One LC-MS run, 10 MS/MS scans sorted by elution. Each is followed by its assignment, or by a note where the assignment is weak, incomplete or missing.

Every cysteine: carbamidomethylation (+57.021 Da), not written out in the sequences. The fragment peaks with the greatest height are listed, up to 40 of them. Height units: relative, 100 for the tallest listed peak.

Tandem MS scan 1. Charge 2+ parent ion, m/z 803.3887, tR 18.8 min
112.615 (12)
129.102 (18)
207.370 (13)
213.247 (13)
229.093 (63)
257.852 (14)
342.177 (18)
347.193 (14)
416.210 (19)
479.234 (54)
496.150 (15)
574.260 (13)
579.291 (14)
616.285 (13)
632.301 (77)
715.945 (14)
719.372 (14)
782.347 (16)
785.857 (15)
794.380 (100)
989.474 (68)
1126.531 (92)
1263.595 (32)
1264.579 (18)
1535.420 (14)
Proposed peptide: NNIHHCEQGGIIGR with an M+1 precursor (85%); other (15%)
Molecular formula: C65H105N25O21S
Peak annotations:
b2 229.093
b3 342.177
b4 479.234
b5 616.285
y11^2 632.301
parent-NH3^2 794.380
y9 989.474
y10 1126.531
y11 1263.595

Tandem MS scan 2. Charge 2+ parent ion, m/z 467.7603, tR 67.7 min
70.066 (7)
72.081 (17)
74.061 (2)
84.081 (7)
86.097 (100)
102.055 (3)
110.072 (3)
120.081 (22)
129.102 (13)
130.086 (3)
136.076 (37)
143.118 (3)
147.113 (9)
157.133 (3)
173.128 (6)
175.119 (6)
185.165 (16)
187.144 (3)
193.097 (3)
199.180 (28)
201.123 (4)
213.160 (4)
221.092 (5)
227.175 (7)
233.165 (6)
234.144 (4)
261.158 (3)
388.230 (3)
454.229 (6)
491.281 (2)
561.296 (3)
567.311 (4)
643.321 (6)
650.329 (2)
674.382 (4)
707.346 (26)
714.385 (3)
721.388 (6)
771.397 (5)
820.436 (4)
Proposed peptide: ILGFQGGNK with an M+1 precursor (98%)
Molecular formula: C42H68N12O12
Peak annotations:
imm K-NH3 84.081
imm L/I 86.097
imm F 120.081
y1-H2O 129.102
y1-NH3 130.086
y1 147.113
a2 199.180
b2 227.175
y2 261.158
y6 650.329
y7 707.346
y8 820.436

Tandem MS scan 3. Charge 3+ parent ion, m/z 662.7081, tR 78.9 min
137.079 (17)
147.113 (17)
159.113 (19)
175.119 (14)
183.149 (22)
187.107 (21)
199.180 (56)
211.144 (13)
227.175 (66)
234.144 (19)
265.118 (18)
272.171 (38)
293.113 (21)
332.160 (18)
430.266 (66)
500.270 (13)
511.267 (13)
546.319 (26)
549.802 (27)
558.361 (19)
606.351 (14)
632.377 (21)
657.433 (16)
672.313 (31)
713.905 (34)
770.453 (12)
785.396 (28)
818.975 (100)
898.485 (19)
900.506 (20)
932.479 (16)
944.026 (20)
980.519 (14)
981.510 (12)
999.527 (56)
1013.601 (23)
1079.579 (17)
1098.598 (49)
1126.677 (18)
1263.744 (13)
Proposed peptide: unknown

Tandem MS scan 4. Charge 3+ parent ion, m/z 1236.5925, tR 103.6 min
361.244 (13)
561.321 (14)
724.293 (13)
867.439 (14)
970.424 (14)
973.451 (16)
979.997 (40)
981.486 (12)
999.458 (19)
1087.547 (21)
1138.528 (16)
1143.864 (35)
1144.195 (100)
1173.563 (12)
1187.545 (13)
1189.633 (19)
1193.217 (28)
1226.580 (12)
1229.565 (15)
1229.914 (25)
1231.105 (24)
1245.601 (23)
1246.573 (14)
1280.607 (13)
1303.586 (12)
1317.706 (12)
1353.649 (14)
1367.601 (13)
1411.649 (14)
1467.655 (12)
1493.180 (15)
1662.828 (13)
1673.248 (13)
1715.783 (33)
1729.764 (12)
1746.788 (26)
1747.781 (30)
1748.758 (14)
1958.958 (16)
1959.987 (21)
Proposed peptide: KFPGYQYDFVGGGDSQPEAGTADKSEAELVAEITK with an M+3 precursor (65%); KFPGYQYDFVGGGDSQ[+0.9840]PEAGTADKSEAELVAEITK with an M+2 precursor (15%); KFPGYQ[+0.9840]YDFVGGGDSQPEAGTADKSEAELVAEITK with an M+2 precursor (10%)
A deamidated peptide is hard to tell from a heavier isotope of the unmodified one.
Peak annotations under the best match:
y3 361.244
y5 561.321
internal PGYQYD 724.293
y19^2 979.997
b8 999.458
y21^2 1087.547
y33^3 1143.864
y33^3+i 1144.195
y23^2 1173.563
y11 1189.633
parent-H2O^3 1229.565
parent-NH3^3 1229.914
b10 1245.601
y12 1317.706
y27^2 1353.649
b16-NH3 1729.764
b16 1746.788
b16+i 1747.781
y19 1958.958

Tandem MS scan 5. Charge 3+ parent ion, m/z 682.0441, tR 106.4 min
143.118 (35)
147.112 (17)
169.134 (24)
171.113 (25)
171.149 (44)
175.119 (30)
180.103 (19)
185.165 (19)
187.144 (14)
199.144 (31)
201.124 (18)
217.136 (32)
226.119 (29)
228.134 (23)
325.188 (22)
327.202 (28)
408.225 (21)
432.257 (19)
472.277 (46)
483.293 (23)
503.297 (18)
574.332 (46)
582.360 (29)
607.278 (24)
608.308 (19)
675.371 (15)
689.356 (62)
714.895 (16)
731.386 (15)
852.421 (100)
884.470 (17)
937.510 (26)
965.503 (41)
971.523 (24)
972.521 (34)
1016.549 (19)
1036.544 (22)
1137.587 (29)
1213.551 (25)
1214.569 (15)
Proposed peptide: VVAGVGVPQVTAIYDAASVAR with an M+1 precursor (98%)
Molecular formula: C91H151N25O28
Peak annotations:
internal VA-CO 143.118
internal VA 171.113
a2 171.149
y1 175.119
b2 199.144
internal VT 201.124
internal PQ 226.119
internal QV 228.134
internal VPQ 325.188
b4 327.202
y4 432.257
b6 483.293
y5 503.297
y6 574.332
b7 582.360
y7 689.356
y14^2 731.386
y8 852.421
y9 965.503
y20^2 972.521
y10 1036.544
y11 1137.587

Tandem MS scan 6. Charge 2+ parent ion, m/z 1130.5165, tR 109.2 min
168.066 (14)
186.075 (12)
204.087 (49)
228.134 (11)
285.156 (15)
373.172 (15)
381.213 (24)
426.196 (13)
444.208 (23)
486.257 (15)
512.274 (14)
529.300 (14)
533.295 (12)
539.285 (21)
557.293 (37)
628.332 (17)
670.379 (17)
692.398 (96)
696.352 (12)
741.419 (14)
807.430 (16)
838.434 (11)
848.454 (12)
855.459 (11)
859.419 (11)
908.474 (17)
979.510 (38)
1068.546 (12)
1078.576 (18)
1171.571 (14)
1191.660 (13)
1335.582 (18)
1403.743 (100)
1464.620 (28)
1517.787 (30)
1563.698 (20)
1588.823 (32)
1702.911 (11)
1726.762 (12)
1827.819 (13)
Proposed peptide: INGFTFVETQ[+0.9840]M[+15.9949]DYYTGEVK with an M+1 precursor (80%); other (20%)
Peak annotations:
b2 228.134
b3 285.156
y5 533.295
y6 696.352
y7 859.419
b14 1726.762
y15 1827.819

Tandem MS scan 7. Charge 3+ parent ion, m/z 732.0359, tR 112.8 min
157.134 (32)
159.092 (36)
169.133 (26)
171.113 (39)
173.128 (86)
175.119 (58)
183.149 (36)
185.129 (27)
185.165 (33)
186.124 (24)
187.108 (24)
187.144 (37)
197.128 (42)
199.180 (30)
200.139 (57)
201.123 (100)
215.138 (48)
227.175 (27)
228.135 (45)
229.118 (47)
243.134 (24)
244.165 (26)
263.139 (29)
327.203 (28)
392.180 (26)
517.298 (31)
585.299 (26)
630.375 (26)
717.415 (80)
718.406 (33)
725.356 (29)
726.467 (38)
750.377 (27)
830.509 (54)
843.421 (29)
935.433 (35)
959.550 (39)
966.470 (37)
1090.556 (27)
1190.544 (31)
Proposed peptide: SIVEYVEDPAMEISLADALK with an M+1 precursor (90%)
Molecular formula: C97H157N21O34S
Peak annotations:
a2 173.128
b2 201.123
internal VEY 392.180
y5 517.298
y6 630.375
y7 717.415
y8 830.509
b8 935.433
y9 959.550

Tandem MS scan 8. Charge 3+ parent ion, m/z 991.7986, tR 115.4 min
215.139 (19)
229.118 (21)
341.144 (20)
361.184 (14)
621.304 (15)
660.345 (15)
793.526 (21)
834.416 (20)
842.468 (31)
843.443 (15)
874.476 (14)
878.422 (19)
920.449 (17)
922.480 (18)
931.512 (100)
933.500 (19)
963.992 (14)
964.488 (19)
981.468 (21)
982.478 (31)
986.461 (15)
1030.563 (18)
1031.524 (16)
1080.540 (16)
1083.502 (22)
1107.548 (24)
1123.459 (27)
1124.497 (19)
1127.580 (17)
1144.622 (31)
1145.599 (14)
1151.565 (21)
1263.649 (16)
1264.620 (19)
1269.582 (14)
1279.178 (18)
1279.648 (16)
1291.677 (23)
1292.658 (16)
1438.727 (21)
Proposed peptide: AIIDGEMDDYPENAFFNVGTIDDVIAK with an M+1 precursor (60%); AIIDGEMDDYPEN[+0.9840]AFFNVGTIDDVIAK (20%); AIIDGEMDDYPENAFFN[+0.9840]VGTIDDVIAK (10%)
A deamidated peptide is hard to tell from a heavier isotope of the unmodified one.
Peak annotations under the best match:
internal PEN 341.144
internal FNV 361.184
y6 660.345
y8 874.476
y9 931.512
y10 1030.563
b10 1123.459
y11-NH3 1127.580
y11 1144.622
y12 1291.677
y13 1438.727

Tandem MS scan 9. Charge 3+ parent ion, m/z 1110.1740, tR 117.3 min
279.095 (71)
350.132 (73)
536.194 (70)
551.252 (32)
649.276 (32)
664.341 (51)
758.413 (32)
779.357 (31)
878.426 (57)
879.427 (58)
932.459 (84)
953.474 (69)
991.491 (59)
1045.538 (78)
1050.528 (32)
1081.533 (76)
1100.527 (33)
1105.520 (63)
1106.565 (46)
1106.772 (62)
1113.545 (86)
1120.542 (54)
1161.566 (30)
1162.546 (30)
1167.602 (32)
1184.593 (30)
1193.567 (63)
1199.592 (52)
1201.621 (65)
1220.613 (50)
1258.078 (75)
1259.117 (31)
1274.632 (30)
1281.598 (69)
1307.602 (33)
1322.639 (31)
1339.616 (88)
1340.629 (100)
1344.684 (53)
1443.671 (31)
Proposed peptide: YDAADIYECPVCIVESEIHM[+15.9949]VQALEDIK with an M+2 precursor (85%); other (15%)
Molecular formula: C144H224N34O50S3
Peak annotations:
b2 279.095
b3 350.132
b5 536.194
b6 649.276
y19^2 1113.545
y20-CH4SO^2 1161.566
y20^2 1193.567
y10 1199.592
y21^2 1258.078
y22^2 1339.616

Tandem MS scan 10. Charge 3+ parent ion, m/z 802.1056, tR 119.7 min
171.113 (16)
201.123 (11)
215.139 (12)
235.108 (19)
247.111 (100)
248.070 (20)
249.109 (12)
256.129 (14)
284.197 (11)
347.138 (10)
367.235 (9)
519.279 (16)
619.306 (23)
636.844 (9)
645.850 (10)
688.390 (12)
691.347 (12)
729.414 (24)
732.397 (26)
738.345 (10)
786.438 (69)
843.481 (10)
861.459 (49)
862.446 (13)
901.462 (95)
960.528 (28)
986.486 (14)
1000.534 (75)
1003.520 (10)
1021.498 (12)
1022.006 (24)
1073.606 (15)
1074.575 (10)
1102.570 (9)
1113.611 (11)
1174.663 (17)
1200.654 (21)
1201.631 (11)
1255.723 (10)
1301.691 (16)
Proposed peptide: DFKEVIKEITSIVDGPISGEVK with an M+1 precursor (90%)
Molecular formula: C108H179N25O36
Peak annotations:
internal SI 201.123
internal IT 215.139
a2 235.108
y5 519.279
b5 619.306
b11-H2O^2 636.844
b11^2 645.850
y7 729.414
b6 732.397
y8 786.438
y9 901.462
y10 1000.534
y11 1113.611
y12 1200.654
y13 1301.691

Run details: The protein sample was treated with trypsin for digestion.